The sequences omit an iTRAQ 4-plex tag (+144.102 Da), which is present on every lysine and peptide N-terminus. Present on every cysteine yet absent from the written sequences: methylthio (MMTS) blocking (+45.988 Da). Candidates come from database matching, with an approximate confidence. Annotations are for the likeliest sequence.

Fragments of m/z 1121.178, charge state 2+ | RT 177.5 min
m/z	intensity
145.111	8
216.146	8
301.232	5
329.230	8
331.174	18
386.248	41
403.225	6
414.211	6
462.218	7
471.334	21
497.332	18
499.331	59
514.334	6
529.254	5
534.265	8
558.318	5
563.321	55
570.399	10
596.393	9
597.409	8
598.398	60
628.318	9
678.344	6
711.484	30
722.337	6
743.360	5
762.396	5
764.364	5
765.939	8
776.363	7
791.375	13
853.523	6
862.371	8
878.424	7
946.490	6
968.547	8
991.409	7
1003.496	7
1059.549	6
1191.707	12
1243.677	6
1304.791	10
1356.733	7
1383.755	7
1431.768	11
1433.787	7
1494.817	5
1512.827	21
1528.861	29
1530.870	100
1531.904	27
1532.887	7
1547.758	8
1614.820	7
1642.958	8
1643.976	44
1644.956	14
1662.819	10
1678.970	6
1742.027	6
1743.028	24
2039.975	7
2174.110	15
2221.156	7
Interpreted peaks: 563.321 y5 | 678.344 y6 +D | 1191.707 y10 | 1304.791 y11 +L | 1530.870 y13 +PE | 765.939 y13^2+ | 1643.976 y14 +L | 1743.028 y15 +V | 216.146 b1 +A | 329.230 b2 +I | 386.248 b3 +G | 499.331 b4 +L | 598.398 b5 +V | 711.484 b6 +L | 301.232 a2 | 145.111 intact tag
Assignment: AIGLVLPELAGKLDGFAIR
Certainty: almost certain
Modifications: only the fixed ones; Share of listed intensity explained: 52%; Backbone bonds with an ion: 10 of 18

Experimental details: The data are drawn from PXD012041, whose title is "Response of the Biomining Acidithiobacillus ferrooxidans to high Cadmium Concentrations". Organism of origin: Acidithiobacillus ferrooxidans ATCC 53993. Conditions of this sample: strain: ATCC 53993; material: cells; itraq mix: control (114), adapted to 100 mM CdSO4 (115), 60 min shock in 75 mM CdSO4 (116). The proteins had been digested by trypsin. For these measurements the instrument was TripleTOF 5600.